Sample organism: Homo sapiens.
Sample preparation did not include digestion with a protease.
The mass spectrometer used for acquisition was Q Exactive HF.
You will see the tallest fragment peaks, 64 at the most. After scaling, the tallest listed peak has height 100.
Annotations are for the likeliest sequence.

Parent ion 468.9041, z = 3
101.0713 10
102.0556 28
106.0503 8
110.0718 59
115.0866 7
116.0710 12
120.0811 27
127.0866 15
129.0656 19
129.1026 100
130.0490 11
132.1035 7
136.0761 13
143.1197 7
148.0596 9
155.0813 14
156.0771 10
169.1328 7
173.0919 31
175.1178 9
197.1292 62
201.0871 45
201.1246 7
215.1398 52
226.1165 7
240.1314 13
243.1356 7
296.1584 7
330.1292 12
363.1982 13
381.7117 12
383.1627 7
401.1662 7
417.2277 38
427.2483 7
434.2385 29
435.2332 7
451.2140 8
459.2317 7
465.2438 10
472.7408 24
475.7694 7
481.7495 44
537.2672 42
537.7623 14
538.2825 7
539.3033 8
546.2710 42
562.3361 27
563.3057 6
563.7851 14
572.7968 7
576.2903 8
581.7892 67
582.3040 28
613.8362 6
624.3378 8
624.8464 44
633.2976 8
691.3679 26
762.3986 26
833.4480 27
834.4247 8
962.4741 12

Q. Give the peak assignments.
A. 175.1178 (y1 +R), 363.1982 (y3 +TS), 434.2385 (y4 +A), 562.3361 (y5 +K), 691.3679 (y6 +E), 762.3986 (y7 +A), 381.7117 (y7(2+)), 833.4480 (y8 +A), 417.2277 (y8(2+)), 962.4741 (y9 +E), 481.7495 (y9(2+)), 546.2710 (y10(2+) +E), 581.7892 (y11(2+) +A), 243.1356 (b2 +EI), 472.7408 (y9-18(2+)), 537.2672 (y10-18(2+)), 537.7623 (y10-17(2+)), 296.1584 (b3-18), 102.0556 (a1), 215.1398 (a2), 155.0813 (internal AT-18), 173.0919 (internal AT), 201.0871 (internal AE), 330.1292 (internal AEE), 401.1662 (internal AEEA)

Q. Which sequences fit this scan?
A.
1) EIAEEAAEKATSR (prob. 99%)

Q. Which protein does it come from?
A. Caveolae-associated protein 2 (CAVIN2, O95810), residues 350 to 362.

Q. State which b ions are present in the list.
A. b2.

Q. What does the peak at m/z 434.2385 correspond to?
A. m/z 434.2385 is y4: the last 4 residues (ATSR), charge 1+.

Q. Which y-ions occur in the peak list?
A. y1, y3, y4, y5, y6, y7, y8, y9, y10 and y11.